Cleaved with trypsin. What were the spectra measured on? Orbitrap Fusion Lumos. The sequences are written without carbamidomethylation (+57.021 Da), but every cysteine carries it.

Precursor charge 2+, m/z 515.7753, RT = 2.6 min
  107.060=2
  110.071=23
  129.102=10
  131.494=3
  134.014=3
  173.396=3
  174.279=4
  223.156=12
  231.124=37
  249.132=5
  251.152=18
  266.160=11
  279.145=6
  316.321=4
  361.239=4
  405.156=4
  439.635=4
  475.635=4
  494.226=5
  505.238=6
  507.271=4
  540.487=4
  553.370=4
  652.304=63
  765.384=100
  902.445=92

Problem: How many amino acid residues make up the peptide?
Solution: Residues: 8.

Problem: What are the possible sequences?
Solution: KHLFENSR
Conf.: almost certain

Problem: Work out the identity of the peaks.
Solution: 110.071 imm H; 249.132 b2-NH3; 266.160 b2; 505.238 y4; 652.304 y5; 765.384 y6; 902.445 y7

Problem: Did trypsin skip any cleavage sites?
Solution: The count is 1, after K1.